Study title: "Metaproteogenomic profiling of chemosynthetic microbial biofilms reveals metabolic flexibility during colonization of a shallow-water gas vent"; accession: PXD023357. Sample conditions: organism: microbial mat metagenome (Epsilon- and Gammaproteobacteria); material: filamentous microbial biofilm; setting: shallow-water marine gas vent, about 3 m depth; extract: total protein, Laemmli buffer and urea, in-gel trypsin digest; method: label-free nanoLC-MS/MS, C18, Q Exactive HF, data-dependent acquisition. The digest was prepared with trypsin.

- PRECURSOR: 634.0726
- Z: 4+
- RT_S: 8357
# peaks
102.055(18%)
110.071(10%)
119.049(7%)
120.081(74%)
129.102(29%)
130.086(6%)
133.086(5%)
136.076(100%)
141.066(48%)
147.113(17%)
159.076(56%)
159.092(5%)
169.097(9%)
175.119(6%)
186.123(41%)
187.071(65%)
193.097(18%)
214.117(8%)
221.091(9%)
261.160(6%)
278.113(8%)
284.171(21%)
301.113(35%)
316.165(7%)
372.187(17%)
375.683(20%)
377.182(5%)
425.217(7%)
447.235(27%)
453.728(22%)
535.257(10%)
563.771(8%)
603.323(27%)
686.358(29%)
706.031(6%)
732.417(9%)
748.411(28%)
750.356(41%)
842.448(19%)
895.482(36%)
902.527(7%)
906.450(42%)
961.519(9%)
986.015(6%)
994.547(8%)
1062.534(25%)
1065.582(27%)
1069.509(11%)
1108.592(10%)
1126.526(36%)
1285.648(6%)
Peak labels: 147.113 is y1+, 284.171 is y2+, 447.235 is y3+, 603.323 is y5+, 750.356 is y6+, 375.683 is y6++, 425.217 is y7++, 906.450 is y8+, 453.728 is y8++, 1069.509 is y9+, 535.257 is y9++, 1126.526 is y10+, 563.771 is y10++, 986.015 is y17++, 129.102 is y1-H2O+, 130.086 is y1-NH3+, 686.358 is y6-CH4SO+, 842.448 is y8-CH4SO+, 1062.534 is y10-CH4SO+, 193.097 is int GY-CO, 221.091 is int GY, 261.160 is int FL, 278.113 is int GYG, 316.165 is int PFA, 377.182 is int GYGV, 110.071 is imm. H, 120.081 is imm. F, 136.076 is imm. Y
Rank 1: GDNIYLRPFAFLGYGVM(+15.99)GVYHK
Certainty: 0.90
PTMs: oxidation on M17
Intensity explained: 58%
Cleavages seen: 10 of 21
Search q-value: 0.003
Precursor neutral mass: 2532.261 Da
Cleavage: one end was not made by the enzyme